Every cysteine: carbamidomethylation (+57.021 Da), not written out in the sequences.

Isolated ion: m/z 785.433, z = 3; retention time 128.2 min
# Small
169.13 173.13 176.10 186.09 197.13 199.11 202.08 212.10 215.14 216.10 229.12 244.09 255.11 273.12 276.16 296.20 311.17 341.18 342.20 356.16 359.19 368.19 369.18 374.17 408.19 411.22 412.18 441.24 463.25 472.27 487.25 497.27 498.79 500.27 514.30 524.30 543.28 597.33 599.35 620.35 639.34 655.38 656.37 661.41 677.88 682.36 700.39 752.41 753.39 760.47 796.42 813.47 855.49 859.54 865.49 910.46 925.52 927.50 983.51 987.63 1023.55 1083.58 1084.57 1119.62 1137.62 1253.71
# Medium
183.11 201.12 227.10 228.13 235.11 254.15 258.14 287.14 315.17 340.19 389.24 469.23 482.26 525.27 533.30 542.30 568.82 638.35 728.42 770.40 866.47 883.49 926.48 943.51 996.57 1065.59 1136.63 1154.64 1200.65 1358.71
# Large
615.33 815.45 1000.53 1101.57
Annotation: 173.13 -> internal LS-CO | 183.11 -> internal LS-H2O | 186.09 -> internal GQ | 199.11 -> internal PE-CO | 201.12 -> internal LS | 202.08 -> internal SN | 216.10 -> internal QS | 227.10 -> internal PE | 228.13 -> b3 | 229.12 -> internal LD | 255.11 -> internal GQS-H2O | 258.14 -> y2-H2O | 273.12 -> internal GQS | 276.16 -> y2 | 287.14 -> internal TGQ | 315.17 -> b4 | 340.19 -> internal IPE | 342.20 -> internal LLD | 359.19 -> internal SAVT | 374.17 -> internal TGQS | 389.24 -> y3 | 412.18 -> b5-NH3 | 463.25 -> y8-H2O²⁺ | 469.23 -> internal PELE | 500.27 -> y4-H2O | 514.30 -> a6 | 525.27 -> b6-NH3 | 542.30 -> b6 | 597.33 -> y5-H2O | 615.33 -> y5 | 638.35 -> b7-NH3 | 655.38 -> b7 | 728.42 -> y6 | 770.40 -> b8 | 815.45 -> y7 | 855.49 -> a9 | 866.47 -> b9-NH3 | 883.49 -> b9 | 926.48 -> y8-NH3 | 943.51 -> y8 | 983.51 -> y9-NH3 | 996.57 -> b10 | 1000.53 -> y9 | 1065.59 -> b11-H2O | 1101.57 -> y10 | 1136.63 -> b12-H2O | 1137.62 -> b12-NH3 | 1154.64 -> b12 | 1200.65 -> y11 | 1253.71 -> b13 | 1358.71 -> y13
Best hit: AGVSNLLDILSAVTGQSIPELEK - very high
Mods: none
Formula: C103H176N26O36
Theoretical neutral mass: 2353.2741 Da
Backbone bonds with an ion: 16 of 22
Source protein: Tryptophan--tRNA ligase (trpS, P67589)
Species: Escherichia coli
Residues the ladder does not order: A1-V3, N5-L6, S11-A12, P19-E20, E22-K23

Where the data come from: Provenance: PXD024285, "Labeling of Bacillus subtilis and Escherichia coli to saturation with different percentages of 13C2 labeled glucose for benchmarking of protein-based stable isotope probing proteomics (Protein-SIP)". Organisms in this study: Escherichia coli and Bacillus subtilis subsp. subtilis 6051-HGW. Conditions of this sample: strain: K12; material: cells; medium: M9 minimal medium with glucose; treatment: glucose-2-13C labeling; dose: 0% 13C2 glucose (natural abundance). The digestion used trypsin. Note that the data were acquired on Q Exactive Plus with HCD fragmentation.